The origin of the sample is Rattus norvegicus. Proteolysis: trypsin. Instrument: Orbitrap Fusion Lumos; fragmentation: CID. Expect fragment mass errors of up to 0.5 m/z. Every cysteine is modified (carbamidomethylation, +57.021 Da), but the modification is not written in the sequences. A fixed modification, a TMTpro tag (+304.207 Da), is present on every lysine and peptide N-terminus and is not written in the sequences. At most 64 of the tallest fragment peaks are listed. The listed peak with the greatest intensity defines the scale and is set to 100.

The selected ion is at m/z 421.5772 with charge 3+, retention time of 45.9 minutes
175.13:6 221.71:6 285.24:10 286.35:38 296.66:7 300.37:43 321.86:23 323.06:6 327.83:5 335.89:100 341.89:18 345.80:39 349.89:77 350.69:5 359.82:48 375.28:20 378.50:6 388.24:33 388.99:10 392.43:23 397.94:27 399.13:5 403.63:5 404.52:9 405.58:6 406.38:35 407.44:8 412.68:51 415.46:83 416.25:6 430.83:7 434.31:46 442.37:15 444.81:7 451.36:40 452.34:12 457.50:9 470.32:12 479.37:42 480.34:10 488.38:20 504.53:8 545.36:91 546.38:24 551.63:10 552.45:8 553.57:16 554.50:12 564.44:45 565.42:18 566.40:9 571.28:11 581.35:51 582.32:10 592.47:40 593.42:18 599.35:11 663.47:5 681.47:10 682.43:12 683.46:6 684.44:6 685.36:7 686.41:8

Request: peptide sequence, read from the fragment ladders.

A neutral mass of 1261.710 Da follows from the precursor at m/z 421.5772 with charge 3+.

Take water plus a proton (19.018) as the start and read the y series from the C-terminus:
y1 175.13: +156.11 = R
y3 375.28: +200.15 = a gap consistent with A + E, or L/I + S, or T + V
y4 488.38: +113.10 = L/I
y5 545.36: +56.98 = G
y6 682.43: +137.07 = H
MH+ - last y ion: 580.29 = a gap consistent with E + F, or E + M(+15.99), or L/I + Y, after taking off the terminal +304.21

b series (read from the N-terminus; start 1.007, a proton):
b1 434.31: +433.30 = E with the terminal +304.21
b2 581.35: +147.04 = F

Partial sequence: EFHGL[gap 200.15]R. L is written for L/I.

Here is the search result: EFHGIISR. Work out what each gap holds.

- IS: calculated 200.116, observed 200.15
Peptide mass: 1261.710 Da (calculated).

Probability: 98%
Assignments: 175.13 [y1], 341.89 [y6²⁺], 359.82 [b3²⁺], 375.28 [y3], 388.24 [b4²⁺], 406.38 [a1], 415.46 [y7²⁺], 434.31 [b1], 444.81 [b5²⁺], 488.38 [y4], 545.36 [y5], 546.38 [y5 M+1], 581.35 [b2], 582.32 [b2 M+1], 682.43 [y6], 683.46 [y6 M+1]